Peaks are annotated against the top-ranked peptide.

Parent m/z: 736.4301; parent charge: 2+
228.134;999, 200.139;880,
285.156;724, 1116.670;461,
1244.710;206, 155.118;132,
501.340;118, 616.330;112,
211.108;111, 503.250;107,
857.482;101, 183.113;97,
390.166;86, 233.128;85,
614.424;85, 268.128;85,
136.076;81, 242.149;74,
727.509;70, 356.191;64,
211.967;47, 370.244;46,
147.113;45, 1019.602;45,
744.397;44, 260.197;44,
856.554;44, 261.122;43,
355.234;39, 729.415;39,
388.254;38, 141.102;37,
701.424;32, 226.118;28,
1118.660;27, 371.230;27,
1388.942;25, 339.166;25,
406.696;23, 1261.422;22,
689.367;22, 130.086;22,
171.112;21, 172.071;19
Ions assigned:
mz,ion
130.086,y1-NH3
136.076,imm Y
147.113,y1
171.112,int. LG
200.139,a2
211.108,b2-NH3
226.118,int. GAP
228.134,b2
233.128,int. PY-CO
242.149,int. LQ
260.197,y2
261.122,int. PY
268.128,b3-NH3
285.156,b3
339.166,b4-NH3
355.234,int. LLQ
356.191,b4
370.244,y3-H2O
371.230,y3-NH3
388.254,y3
390.166,int. PYE
501.340,y4
503.250,int. PYEL
614.424,y5
616.330,int. PYELL
727.509,y6
729.415,int. PYELLL
856.554,y7
1019.602,y8
1116.670,y9
1244.710,y11
Ranking: {"NLGAPYELLLQIK": 0.99}
PTMs: none; Chemical formula: C69H114N16O19; Calculated mass: 1470.8446 Da; Error: +0.7 ppm; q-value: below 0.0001; Protein's organism: Bacillus subtilis; Measured neutral mass: 1470.846 Da; Residues the ladder does not order: N1-L2

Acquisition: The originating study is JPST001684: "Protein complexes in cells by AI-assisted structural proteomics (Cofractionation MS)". organism=Bacillus subtilis subsp. subtilis str. 168. Recorded for this sample: strain: 168. Digested with trypsin. Source instrument: Q Exactive.